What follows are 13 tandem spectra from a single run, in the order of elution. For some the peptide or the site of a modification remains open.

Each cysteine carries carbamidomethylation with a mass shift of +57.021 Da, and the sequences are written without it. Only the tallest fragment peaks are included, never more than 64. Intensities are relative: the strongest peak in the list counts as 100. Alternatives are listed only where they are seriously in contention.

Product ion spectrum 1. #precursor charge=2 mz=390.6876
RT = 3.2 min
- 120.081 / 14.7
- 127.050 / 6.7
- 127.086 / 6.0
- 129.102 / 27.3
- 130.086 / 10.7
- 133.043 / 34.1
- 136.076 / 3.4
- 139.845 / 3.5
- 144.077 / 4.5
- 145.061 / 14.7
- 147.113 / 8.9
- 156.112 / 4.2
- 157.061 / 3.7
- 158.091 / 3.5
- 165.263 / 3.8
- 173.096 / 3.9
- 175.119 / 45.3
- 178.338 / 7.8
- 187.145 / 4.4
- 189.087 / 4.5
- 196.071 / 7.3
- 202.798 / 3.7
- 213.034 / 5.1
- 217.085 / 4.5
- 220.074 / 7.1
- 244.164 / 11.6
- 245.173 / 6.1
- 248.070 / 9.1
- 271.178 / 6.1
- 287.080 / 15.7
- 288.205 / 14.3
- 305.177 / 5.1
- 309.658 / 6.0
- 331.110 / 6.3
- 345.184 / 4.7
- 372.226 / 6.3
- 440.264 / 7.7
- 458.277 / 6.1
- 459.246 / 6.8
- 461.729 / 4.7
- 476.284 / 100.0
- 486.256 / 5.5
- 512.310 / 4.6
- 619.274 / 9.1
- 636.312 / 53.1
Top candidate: GSCSTIR
Match probability: 0.65
Could also be: other [0.35]
Marked peaks:
| m/z | ion |
|---|---|
| 476.284 | y4 |
| 636.312 | y5 |
| 175.119 | y1 |
| 133.043 | immonium C(cam) |
| 287.080 | b3-H2O |
| 145.061 | b2 |
| 288.205 | y2 |
| 248.070 | int(SC) |
| 220.074 | int(SC-CO) |
| 127.050 | b2-H2O |
| 372.226 | y3-NH3 |
| 271.178 | y2-NH3 |
| 458.277 | y4-H2O |
| 309.658 | y5-H2O^2 |
| 189.087 | int(ST) |
| 158.091 | y1-NH3 |

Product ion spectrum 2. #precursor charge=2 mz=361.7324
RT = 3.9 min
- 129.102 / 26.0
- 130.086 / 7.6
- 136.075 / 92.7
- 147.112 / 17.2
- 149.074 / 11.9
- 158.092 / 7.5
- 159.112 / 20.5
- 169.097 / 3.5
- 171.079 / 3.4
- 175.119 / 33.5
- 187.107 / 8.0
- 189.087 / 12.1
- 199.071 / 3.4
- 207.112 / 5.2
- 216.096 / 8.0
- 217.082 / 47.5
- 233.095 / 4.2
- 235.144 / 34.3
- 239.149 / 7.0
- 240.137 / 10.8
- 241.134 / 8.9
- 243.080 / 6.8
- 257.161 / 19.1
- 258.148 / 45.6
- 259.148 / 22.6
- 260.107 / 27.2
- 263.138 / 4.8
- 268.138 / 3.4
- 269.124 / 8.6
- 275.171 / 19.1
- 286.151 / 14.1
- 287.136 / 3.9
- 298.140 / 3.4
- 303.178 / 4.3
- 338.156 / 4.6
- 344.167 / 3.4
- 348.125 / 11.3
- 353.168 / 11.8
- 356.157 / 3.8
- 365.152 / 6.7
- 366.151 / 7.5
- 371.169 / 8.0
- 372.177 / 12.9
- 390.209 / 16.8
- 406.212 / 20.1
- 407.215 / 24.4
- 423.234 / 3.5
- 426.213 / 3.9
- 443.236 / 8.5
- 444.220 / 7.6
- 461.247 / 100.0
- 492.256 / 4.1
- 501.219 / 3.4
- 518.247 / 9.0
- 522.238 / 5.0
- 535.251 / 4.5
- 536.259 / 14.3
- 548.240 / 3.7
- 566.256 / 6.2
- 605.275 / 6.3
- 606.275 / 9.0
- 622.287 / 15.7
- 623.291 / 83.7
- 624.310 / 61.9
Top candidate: none found

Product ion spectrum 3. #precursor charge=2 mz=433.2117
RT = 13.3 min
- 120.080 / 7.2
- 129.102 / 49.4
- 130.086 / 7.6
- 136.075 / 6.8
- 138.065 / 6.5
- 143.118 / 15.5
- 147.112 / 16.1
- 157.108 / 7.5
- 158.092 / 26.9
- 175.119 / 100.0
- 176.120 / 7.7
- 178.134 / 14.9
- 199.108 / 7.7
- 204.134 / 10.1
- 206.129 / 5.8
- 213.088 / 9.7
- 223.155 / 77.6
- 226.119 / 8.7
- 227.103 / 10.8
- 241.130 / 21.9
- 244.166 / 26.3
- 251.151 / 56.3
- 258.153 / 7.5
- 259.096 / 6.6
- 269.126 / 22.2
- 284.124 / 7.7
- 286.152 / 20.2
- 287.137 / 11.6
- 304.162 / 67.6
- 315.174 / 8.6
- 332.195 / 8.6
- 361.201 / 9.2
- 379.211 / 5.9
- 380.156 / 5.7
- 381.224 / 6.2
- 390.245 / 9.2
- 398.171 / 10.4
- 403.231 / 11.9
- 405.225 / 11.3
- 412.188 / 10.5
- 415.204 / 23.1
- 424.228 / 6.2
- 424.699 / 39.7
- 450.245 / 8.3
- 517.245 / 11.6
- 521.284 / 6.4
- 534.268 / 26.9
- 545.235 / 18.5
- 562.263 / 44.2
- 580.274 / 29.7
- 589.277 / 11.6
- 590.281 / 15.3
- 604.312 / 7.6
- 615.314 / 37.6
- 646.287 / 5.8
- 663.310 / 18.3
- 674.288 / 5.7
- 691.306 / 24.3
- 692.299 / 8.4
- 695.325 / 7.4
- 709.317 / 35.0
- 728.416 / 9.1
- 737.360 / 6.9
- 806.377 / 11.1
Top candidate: no confident match

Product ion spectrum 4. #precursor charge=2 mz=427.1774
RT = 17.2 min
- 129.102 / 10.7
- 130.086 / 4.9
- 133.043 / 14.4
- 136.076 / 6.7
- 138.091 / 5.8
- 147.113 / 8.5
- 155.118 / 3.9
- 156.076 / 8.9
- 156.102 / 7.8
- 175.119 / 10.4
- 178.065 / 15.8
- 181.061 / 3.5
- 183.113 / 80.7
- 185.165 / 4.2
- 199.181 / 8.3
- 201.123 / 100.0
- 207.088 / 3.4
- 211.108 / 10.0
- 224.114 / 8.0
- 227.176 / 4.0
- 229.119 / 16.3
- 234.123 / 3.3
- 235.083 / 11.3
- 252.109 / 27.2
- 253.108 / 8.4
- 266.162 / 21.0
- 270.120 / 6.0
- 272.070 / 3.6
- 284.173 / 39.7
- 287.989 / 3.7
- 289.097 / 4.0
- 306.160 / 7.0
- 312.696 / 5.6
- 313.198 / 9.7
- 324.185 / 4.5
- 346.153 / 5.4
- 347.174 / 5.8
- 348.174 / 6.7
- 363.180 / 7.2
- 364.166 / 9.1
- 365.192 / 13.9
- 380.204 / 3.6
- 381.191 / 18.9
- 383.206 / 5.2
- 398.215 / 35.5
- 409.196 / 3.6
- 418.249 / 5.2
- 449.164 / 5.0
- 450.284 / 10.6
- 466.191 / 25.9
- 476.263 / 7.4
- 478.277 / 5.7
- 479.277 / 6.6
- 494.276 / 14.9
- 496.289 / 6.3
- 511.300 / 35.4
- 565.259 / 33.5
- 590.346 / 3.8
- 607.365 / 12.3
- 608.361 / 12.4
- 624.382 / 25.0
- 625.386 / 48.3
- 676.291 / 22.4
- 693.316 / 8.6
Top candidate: no peptide assigned

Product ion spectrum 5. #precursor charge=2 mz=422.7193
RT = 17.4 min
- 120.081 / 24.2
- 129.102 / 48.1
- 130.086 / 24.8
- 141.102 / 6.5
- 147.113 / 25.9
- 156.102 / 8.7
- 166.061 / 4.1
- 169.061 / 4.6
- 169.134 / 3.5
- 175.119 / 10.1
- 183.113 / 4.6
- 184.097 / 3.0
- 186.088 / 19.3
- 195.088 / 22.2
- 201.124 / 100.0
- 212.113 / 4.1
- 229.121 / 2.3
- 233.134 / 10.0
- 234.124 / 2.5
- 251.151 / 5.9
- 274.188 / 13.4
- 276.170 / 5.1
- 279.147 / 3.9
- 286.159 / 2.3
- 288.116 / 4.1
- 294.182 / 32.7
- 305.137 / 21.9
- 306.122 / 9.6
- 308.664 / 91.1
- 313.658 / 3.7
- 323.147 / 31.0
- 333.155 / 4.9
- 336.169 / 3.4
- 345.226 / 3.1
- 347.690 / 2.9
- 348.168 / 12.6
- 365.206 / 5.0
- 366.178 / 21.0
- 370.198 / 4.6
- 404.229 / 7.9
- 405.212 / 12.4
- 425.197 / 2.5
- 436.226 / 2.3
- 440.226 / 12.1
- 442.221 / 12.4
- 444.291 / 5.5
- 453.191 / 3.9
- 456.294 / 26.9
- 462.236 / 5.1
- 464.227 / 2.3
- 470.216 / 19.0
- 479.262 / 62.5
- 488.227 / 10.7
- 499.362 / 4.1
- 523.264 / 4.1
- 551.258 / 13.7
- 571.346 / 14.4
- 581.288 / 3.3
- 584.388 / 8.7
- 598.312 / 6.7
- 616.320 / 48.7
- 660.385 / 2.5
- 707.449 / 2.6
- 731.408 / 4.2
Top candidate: DIHGQFK
Match probability: 0.65
Could also be: other [0.35]
Marked peaks:
| m/z | ion |
|---|---|
| 201.124 | a2 |
| 308.664 | y5^2 |
| 479.262 | y4 |
| 616.320 | y5 |
| 129.102 | y1-H2O |
| 294.182 | y2 |
| 323.147 | int(HGQ) |
| 147.113 | y1 |
| 130.086 | y1-NH3 |
| 120.081 | immonium F |
| 195.088 | int(HG) |
| 366.178 | b3 |
| 186.088 | int(GQ) |
| 470.216 | int(HGQF) |
| 551.258 | b5 |
| 348.168 | b3-H2O |
| 405.212 | y3-NH3 |
| 404.229 | y3-H2O |
| 251.151 | int(IH) |
| 462.236 | y4-NH3 |
| 276.170 | y2-H2O |
| 365.206 | y6^2 |
| 333.155 | int(GQF) |
| 523.264 | a5 |
| 229.121 | b2 |

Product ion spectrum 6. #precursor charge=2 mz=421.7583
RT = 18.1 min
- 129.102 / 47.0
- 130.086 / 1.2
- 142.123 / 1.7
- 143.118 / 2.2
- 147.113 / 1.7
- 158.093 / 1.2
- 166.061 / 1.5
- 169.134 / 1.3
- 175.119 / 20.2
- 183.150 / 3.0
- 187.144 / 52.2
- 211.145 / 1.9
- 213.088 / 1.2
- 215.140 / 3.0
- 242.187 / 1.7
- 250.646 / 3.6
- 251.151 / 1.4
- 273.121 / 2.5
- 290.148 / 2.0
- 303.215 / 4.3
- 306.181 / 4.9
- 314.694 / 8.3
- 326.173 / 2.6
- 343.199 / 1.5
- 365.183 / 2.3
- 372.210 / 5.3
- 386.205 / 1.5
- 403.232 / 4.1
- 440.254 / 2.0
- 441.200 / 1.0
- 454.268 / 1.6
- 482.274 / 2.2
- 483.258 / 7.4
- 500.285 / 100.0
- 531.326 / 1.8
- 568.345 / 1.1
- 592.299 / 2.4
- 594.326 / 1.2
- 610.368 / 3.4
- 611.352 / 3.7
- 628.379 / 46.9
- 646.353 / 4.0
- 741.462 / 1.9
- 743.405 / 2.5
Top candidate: unassigned

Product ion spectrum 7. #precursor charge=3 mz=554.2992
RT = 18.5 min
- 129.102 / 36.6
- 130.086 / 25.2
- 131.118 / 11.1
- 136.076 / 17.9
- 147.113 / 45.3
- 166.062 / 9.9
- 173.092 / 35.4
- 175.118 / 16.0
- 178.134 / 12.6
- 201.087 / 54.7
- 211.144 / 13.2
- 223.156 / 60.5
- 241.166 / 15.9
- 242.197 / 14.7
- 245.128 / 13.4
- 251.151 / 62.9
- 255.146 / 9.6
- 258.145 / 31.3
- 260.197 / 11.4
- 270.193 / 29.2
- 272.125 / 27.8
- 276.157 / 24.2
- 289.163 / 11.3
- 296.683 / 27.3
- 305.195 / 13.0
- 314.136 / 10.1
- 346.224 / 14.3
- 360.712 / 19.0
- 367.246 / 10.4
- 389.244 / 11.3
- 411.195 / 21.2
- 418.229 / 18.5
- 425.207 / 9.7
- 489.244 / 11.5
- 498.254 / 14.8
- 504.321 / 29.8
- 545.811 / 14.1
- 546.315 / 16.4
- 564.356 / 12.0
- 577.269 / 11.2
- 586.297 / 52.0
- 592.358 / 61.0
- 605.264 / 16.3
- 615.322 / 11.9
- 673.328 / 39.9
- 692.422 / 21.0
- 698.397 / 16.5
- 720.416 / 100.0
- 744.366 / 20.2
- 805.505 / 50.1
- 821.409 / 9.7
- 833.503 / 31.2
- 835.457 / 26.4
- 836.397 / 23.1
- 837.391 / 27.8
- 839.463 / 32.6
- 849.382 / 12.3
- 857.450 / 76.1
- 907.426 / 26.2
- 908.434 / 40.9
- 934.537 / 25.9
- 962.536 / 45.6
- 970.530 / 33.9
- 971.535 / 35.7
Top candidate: none found
Seems to contain ions of: RLPPQQIEK, 2+, precursor 554.83. Ions: y1 147.113, b2 270.193, y2 276.157, b3 367.246, b5 592.358, b6 720.416, b7 833.503, y7 839.463, b8 962.536

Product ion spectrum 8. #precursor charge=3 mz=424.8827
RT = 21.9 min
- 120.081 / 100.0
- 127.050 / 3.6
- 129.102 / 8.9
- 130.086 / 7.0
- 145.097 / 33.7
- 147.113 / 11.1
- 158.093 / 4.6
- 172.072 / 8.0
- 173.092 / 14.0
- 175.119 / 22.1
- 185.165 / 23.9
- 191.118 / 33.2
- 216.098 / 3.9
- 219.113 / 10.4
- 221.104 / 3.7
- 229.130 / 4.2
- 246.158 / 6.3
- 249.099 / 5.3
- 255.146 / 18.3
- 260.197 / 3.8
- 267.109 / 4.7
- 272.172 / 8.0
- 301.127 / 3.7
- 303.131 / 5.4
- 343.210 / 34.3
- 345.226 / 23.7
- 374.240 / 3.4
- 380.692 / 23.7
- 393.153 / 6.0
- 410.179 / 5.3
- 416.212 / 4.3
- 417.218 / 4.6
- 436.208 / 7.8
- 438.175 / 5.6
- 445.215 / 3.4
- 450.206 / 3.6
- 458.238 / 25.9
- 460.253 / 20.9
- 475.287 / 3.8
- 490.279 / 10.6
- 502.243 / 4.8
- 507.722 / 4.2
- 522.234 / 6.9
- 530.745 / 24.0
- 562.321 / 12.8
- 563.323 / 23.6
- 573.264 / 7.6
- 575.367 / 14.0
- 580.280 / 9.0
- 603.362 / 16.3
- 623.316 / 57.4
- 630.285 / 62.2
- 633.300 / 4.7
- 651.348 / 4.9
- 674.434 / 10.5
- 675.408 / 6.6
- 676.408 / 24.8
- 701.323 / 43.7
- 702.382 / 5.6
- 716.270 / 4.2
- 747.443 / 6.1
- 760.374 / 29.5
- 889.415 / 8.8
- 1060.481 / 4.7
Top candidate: unassigned

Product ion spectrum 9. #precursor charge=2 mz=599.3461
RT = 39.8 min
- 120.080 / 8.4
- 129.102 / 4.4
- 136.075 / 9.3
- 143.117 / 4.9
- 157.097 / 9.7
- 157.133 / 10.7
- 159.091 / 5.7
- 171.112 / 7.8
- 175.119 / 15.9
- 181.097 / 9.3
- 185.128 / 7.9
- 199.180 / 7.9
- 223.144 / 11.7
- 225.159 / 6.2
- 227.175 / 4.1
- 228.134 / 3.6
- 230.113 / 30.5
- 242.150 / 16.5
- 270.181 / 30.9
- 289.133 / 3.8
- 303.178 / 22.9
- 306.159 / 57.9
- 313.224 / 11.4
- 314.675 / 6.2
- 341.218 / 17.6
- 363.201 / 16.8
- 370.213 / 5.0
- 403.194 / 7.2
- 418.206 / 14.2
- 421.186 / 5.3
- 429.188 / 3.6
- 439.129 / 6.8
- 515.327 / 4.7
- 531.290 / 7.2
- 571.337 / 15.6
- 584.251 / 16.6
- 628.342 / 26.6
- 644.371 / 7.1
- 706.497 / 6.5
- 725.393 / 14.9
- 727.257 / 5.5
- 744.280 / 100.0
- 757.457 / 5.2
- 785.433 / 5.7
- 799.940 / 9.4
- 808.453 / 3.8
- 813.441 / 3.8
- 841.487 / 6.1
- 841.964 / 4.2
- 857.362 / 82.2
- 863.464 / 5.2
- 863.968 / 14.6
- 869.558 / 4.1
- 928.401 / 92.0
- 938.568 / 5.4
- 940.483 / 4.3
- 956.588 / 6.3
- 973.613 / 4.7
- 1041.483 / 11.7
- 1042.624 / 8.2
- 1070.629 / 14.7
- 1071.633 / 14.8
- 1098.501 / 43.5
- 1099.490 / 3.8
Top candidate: not identified
Seems to contain ions of: VGLAICYDMR, 2+, precursor 599.29. Ions: b2 157.097, y1 175.119, b3 270.181, y2 306.159, b4 341.218, y3 421.186, y4 584.251, y5 744.280, y6 857.362, y7 928.401, y8 1041.483, y9 1098.501

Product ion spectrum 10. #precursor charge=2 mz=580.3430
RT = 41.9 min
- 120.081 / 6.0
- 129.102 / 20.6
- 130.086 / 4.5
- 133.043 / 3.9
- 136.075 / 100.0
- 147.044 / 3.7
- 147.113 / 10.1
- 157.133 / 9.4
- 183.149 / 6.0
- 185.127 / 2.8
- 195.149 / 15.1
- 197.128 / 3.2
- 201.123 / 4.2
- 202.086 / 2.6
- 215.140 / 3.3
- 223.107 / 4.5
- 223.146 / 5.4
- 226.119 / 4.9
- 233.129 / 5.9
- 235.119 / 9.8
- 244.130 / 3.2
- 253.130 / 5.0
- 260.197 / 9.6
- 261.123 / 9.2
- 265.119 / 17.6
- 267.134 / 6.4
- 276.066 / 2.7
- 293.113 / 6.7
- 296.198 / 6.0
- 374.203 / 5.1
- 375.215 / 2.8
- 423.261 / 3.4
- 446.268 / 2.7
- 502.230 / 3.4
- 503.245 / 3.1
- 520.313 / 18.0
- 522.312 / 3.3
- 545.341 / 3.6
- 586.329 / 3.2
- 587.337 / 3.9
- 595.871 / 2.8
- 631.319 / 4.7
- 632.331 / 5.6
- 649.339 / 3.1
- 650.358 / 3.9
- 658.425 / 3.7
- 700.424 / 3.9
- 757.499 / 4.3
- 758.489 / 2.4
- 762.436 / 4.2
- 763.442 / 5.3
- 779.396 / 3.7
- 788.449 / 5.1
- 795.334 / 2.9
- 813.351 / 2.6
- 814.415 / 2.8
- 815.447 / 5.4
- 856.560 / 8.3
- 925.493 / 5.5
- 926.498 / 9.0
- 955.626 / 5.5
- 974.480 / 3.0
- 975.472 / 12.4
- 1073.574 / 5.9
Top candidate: unassigned

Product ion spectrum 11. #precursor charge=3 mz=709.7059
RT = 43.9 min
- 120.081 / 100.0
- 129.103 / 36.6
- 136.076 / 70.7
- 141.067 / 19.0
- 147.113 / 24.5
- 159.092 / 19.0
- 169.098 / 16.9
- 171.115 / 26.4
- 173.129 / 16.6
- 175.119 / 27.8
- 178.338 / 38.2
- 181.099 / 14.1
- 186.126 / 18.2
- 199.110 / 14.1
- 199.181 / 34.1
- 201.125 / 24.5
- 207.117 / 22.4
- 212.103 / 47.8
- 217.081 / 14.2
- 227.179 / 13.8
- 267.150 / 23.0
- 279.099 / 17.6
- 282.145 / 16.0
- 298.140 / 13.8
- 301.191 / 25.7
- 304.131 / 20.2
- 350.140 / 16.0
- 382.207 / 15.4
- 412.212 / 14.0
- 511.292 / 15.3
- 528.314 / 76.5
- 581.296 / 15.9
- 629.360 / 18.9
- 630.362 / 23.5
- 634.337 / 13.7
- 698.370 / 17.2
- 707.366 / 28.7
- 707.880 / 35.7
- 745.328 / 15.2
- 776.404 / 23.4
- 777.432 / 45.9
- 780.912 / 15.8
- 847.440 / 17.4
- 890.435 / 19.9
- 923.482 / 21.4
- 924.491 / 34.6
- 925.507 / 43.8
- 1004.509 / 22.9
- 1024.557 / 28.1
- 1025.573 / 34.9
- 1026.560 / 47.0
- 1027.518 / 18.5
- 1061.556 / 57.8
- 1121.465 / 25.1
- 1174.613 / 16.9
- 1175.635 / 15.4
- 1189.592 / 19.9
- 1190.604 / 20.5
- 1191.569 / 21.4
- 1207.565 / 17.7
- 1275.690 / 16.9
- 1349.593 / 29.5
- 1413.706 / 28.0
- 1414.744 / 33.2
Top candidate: unassigned

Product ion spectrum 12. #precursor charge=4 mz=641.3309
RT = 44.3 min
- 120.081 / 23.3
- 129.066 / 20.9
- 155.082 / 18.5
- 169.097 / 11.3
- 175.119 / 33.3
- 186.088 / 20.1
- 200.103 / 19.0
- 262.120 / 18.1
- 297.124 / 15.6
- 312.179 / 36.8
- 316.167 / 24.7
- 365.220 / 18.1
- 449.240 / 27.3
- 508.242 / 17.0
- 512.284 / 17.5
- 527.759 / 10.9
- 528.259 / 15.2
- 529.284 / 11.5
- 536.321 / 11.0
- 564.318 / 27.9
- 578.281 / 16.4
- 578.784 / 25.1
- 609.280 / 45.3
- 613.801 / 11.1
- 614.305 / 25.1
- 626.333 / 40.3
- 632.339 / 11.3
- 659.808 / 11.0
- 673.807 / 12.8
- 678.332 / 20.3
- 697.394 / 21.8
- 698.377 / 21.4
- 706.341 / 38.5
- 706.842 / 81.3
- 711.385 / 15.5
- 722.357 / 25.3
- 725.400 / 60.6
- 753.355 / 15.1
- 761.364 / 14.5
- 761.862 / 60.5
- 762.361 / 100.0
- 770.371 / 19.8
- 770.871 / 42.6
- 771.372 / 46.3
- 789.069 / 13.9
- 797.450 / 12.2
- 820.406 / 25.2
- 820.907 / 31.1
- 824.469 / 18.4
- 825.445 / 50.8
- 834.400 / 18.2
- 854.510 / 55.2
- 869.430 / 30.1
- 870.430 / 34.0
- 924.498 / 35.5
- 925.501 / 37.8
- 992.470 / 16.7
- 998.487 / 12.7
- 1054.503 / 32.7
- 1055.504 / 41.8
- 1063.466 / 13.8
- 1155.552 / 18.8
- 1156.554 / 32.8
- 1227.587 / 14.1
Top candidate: unknown

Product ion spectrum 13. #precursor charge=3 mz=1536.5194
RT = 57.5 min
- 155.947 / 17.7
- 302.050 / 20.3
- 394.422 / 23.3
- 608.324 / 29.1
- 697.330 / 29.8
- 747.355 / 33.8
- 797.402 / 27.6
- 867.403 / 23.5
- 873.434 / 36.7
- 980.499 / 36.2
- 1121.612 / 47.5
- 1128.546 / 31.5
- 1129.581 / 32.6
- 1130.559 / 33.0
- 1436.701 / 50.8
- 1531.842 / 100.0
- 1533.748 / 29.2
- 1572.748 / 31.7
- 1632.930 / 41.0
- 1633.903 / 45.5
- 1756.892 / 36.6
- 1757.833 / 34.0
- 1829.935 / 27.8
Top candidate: unknown

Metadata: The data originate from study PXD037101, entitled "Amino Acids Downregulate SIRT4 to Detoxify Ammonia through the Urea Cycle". organism=Mus musculus. The study asks how amino acids regulate ammonia removal and shows that SIRT4 removes lysine carbamylation from ornithine transcarbamylase (OTC K307) to inactivate it. These two runs are carbamyl-lysine-enriched peptide analyses of mouse liver, used to screen for carbamylated proteins. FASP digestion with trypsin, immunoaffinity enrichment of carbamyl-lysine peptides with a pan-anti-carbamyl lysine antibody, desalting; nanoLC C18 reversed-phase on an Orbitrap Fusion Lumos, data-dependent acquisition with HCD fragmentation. Cleavage enzyme: trypsin. Fragmentation: HCD; instrument: Orbitrap Fusion Lumos.